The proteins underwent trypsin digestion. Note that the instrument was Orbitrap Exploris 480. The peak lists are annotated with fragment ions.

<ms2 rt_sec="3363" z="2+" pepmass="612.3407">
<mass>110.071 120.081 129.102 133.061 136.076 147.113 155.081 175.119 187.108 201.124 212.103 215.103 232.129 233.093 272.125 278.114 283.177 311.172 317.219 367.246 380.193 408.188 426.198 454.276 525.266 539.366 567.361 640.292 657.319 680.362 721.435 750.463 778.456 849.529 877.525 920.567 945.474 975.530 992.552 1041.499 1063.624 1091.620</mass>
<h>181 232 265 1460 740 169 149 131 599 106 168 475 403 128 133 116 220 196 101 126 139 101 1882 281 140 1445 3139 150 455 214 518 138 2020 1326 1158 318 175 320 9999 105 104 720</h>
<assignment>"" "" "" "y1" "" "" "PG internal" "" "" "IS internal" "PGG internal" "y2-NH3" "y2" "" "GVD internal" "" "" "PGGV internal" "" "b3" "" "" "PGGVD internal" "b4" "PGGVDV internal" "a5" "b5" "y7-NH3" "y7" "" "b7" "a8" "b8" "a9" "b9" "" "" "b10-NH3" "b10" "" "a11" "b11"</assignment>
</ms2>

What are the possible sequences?
  RPISIPGGVDVN, probability 99%

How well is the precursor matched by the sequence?
Computed m/z 612.3408, giving -0.1 ppm error.

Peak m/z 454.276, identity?
It is b4 at m/z 454.276: the first 4 residues (RPIS), charge 1+.

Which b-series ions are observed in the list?
b3, b4, b5, b7, b8, b9, b10 and b11.